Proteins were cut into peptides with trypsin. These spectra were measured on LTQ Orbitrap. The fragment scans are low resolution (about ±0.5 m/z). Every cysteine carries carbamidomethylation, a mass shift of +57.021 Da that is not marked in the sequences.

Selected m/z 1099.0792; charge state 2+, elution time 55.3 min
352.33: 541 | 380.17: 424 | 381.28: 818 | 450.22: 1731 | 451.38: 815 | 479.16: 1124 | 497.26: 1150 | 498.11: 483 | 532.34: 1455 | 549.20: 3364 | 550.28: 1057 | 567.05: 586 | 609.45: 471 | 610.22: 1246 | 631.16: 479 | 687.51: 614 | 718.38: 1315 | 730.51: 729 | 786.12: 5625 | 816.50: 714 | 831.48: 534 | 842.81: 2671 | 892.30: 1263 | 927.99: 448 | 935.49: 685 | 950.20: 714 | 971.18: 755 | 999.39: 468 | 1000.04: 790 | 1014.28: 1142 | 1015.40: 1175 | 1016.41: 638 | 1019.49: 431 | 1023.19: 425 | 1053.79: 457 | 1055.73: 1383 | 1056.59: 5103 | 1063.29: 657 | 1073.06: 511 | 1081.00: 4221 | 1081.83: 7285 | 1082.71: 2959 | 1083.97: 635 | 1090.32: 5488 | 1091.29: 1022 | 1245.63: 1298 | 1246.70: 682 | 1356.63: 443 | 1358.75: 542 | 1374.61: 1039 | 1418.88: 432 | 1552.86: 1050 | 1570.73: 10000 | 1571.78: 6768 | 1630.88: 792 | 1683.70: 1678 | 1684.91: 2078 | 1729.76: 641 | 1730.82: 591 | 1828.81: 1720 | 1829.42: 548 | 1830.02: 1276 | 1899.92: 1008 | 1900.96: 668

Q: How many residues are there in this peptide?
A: Residue count: 21.

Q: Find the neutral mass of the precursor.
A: 2196.144 Da, the result of (m/z minus 1.00728) times 2.

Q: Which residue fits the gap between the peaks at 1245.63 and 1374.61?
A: Observed difference: 128.98. Matching residue: glutamate (E). Residue mass: 129.04.

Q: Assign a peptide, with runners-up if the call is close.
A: {"QAGASVLPVETEAQEHVVAQK[Label:13C(6)]": 0.99}

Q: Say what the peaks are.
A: {"352.33": "y3", "687.51": "y6", "816.50": "y7", "1015.40": "y9", "1245.63": "y11", "1374.61": "y12", "1570.73": "y14", "786.12": "y14^2", "1683.70": "y15", "842.81": "y15^2", "892.30": "y16^2", "971.18": "y18^2", "999.39": "y19^2", "532.34": "y5-H2O", "1356.63": "y12-H2O", "497.26": "b6-NH3", "610.22": "b7-NH3", "1729.76": "b17-NH3", "1828.81": "b18-NH3", "1899.92": "b19-NH3", "1090.32": "parent-H2O^2", "498.11": "b6-NH3 isotope", "1016.41": "y9 isotope", "1246.70": "y11 isotope", "1571.78": "y14 isotope", "1730.82": "b17-NH3 isotope", "1900.96": "b19-NH3 isotope"}

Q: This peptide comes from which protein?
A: Band 4.1-like protein 2 (Epb41l2, O70318), residues 785 to 805.